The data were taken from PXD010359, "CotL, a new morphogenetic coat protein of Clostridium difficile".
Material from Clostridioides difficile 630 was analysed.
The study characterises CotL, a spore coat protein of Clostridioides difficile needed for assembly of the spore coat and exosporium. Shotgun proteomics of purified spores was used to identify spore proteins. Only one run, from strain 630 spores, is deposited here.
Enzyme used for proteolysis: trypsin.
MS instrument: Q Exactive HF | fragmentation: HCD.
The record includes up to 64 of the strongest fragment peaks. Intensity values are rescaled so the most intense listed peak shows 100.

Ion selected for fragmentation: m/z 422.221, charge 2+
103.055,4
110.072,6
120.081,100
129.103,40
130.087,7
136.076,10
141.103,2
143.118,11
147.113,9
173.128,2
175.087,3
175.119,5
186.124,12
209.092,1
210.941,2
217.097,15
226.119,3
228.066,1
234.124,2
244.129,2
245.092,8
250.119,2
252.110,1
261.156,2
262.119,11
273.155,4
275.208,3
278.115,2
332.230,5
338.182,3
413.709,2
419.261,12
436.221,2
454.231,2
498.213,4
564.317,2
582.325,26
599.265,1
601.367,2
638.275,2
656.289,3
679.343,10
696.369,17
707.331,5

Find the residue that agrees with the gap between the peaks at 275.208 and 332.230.
Gap: 57.022 | Match: glycine (G) | Residue mass: 57.021

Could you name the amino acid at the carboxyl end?
K = lysine.

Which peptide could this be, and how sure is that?
FNYSGKK
Certainty: high, 99%

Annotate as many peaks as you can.
y1 +K (147.113), y2 +K (275.208), y3 +G (332.230), y4 +S (419.261), y5 +Y (582.325), y6 +N (696.369), b2 +FN (262.119), y1-H2O (129.103), y1-NH3 (130.087), y5-H2O (564.317), y6-NH3 (679.343), b2-NH3 (245.092), a2 (234.124), precursor-NH3²⁺ (413.709), internal-GK (186.124), internal-NY-CO (250.119), internal-SGK (273.155), internal-NY (278.115), internal-YSGK (436.221), F immonium (120.081), Y immonium (136.076)